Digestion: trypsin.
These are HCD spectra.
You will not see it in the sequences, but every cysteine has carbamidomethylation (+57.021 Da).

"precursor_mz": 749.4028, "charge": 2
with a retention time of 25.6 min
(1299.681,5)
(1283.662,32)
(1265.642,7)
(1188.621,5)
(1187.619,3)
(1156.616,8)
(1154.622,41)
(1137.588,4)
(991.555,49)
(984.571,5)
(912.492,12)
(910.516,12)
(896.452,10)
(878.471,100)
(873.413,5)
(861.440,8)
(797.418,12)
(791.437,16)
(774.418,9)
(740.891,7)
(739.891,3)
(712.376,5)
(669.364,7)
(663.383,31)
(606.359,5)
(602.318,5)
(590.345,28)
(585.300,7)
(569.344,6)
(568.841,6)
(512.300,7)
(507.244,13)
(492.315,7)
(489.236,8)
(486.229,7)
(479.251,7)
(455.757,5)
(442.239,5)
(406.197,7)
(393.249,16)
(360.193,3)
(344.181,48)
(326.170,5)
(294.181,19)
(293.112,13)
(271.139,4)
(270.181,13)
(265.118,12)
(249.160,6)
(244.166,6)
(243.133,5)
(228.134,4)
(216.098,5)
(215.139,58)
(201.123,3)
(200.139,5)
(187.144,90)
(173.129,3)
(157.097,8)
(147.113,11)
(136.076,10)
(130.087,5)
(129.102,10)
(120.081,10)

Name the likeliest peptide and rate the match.
#1 TLQ[+0.9840]YLSQGNVVFK [firm]

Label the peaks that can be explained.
{"immonium F": 120.081, "y1-H2O": 129.102, "y1-NH3": 130.087, "immonium Y": 136.076, "y1": 147.113, "internal-LS-CO": 173.129, "a2": 187.144, "internal-LS": 201.123, "b2": 215.139, "internal-SQ": 216.098, "internal-LQ[+0.9840]": 243.133, "internal-Q[+0.9840]Y-CO": 265.118, "internal-GNV": 271.139, "internal-Q[+0.9840]Y": 293.112, "y2": 294.181, "b3-H2O": 326.170, "b3": 344.181, "y3": 393.249, "internal-LQ[+0.9840]Y": 406.197, "a4": 479.251, "b4-H2O": 489.236, "y4": 492.315, "b4": 507.244, "b5-H2O": 602.318, "y5": 606.359, "y6": 663.383, "precursor-NH3^2": 740.891, "y7-NH3": 774.418, "y7": 791.437, "y8-NH3": 861.440, "y8": 878.471, "y9": 991.555, "y10-NH3": 1137.588, "y10": 1154.622, "y11-H2O": 1265.642, "y11": 1283.662}

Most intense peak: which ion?
The identity of the m/z 878.471 peak is y8: the last 8 residues (SQGNVVFK), charge 1+.

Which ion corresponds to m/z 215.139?
The annotation at m/z 215.139 is b2, which stands for the first 2 residues (TL), charge 1+.

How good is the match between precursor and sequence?
Compared with the calculated m/z (749.4010), the error amounts to +2.4 ppm.

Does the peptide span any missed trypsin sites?
No missed sites.